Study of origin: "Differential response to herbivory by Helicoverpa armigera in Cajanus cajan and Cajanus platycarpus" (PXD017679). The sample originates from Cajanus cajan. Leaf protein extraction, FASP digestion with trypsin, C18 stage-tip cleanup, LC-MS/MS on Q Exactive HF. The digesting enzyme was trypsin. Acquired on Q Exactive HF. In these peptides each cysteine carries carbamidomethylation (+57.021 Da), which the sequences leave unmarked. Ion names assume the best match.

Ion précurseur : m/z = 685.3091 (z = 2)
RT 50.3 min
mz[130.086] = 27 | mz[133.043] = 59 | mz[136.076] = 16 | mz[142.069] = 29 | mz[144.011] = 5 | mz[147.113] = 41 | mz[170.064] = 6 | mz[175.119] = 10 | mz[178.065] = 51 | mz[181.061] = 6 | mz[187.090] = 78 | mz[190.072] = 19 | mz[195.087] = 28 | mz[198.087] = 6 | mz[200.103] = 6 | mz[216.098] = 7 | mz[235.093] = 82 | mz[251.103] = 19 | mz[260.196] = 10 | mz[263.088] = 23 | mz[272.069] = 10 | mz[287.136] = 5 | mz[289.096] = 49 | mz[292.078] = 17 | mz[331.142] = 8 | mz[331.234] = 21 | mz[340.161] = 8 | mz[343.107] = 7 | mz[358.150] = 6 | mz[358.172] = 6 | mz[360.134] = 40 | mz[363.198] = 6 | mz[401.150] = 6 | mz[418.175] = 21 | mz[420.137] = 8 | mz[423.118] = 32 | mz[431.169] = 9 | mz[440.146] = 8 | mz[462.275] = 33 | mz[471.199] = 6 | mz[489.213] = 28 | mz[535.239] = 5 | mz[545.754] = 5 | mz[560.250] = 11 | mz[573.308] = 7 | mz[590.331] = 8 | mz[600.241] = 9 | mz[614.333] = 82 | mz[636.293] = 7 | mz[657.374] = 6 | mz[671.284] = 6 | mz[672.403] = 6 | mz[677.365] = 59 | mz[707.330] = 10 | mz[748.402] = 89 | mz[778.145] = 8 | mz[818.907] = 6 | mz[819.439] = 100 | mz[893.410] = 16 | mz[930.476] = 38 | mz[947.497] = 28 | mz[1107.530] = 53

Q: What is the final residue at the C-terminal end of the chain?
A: Lysine, symbol K.

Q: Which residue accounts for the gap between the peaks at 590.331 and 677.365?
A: With a residue mass of 87.032, serine (S) matches the gap of 87.034.

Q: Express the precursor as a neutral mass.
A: 1368.604 Da, from (m/z − 1.00728) × 2.

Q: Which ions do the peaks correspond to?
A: 147.113 is y1 +K | 260.196 is y2 +I | 331.234 is y3 +A | 462.275 is y4 +M | 590.331 is y5 +Q | 677.365 is y6 +S | 748.402 is y7 +A | 819.439 is y8 +A | 947.497 is y9 +Q | 1107.530 is y10 +C | 263.088 is b2 +MM | 423.118 is b3 +C | 130.086 is y1-NH3 | 573.308 is y5-NH3 | 930.476 is y9-NH3 | 545.754 is y10-NH3++ | 235.093 is a2 | 198.087 is int. SQ-H2O | 200.103 is int. QA | 216.098 is int. SQ | 287.136 is int. ASQ | 289.096 is int. CQ | 292.078 is int. MC | 331.142 is int. QMA | 358.172 is int. QAAS | 360.134 is int. CQA | 418.175 is int. ASQM | 420.137 is int. MCQ | 431.169 is int. CQAA | 133.043 is immonium C(cam)

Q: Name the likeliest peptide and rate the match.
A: MMCQAASQMAIK - 0.99

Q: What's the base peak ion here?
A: The peak at m/z 819.439 is assigned to y8, which represents the last 8 residues (AASQMAIK), charge 1+.